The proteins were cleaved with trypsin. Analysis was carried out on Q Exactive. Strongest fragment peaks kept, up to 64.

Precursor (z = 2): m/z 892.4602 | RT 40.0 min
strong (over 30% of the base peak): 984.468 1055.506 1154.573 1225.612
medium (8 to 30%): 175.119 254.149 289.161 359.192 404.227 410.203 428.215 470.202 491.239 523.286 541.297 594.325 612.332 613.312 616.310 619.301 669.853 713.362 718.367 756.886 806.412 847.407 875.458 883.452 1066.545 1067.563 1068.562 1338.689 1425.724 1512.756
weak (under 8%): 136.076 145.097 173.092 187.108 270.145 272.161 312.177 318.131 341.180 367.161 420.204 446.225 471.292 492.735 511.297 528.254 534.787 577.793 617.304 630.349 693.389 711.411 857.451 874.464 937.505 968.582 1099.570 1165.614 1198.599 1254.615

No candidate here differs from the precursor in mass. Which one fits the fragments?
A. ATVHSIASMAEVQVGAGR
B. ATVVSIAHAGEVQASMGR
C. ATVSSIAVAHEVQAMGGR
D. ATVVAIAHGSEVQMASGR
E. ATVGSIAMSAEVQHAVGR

ATVSSIAVAHEVQAMGGR, labeled C. Count the b and y ions that match: 6 for A, 6 for B, 30 for C, 6 for D and 6 for E.

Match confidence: high
What each peak is:
145.097 a2
173.092 b2
175.119 y1
187.108 VS internal
254.149 b3-H2O
272.161 b3
289.161 y3
341.180 b4-H2O
359.192 b4
420.204 y4
428.215 b5-H2O
446.225 b5
491.239 y5
492.735 y9²⁺
528.254 y10²⁺
541.297 b6-H2O
577.793 y11²⁺
612.332 b7-H2O
613.312 y12²⁺
619.301 y6
630.349 b7
669.853 y13²⁺
711.411 b8-H2O
713.362 y14²⁺
718.367 y7
756.886 y15²⁺
806.412 y16²⁺
847.407 y8
883.452 parent-H2O²⁺
937.505 b10
984.468 y9
1055.506 y10
1066.545 b11
1154.573 y11
1165.614 b12
1225.612 y12
1338.689 y13
1425.724 y14
1512.756 y15